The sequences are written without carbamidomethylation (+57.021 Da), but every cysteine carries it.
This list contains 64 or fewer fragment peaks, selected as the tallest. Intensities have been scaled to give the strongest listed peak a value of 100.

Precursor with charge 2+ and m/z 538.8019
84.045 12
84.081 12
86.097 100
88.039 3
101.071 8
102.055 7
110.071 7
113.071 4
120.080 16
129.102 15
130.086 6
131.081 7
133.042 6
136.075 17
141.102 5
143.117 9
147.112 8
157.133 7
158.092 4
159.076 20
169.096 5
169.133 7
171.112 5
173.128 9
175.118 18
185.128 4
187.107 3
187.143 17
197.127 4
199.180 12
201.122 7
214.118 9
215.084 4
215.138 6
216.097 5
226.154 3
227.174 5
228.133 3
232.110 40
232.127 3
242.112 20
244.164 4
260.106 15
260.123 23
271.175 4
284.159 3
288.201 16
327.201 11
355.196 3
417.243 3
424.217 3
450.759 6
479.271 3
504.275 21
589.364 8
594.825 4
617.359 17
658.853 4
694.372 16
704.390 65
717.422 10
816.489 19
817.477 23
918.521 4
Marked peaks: 175.118 y1+, 288.201 y2+, 417.243 y3+, 504.275 y4+, 617.359 y5+, 704.390 y6+, 817.477 y7+, 918.521 y8+, 159.076 b2+, 260.123 b3+, 158.092 y1-NH3+, 271.175 y2-NH3+, 450.759 y8-H2O++, 479.271 y9-H2O++, 242.112 b3-H2O+, 355.196 b4-H2O+, 131.081 a2+, 232.127 a3+, 173.128 int LS-CO, 187.143 int TL-CO, 197.127 int TL-H2O, 201.122 int LS, 215.138 int TL, 84.045 Imm-E-H2O, 86.097 Imm-L/I, 102.055 Imm-E
Sequence: TGTLSLSELR
Confidence: secure
Modified residues: none
Precursor mass error: +1.8 ppm
Backbone bonds with an ion: 8 of 9
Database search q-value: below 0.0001

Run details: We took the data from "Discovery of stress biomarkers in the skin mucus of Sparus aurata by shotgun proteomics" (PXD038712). The sample material stems from Sparus aurata. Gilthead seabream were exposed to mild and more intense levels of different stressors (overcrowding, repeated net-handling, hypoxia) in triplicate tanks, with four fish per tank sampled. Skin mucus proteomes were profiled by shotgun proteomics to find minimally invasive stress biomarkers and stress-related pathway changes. Experimental condition: material: skin mucus; treatment: hypoxia. Protein digestion was performed with trypsin. Run on Q Exactive.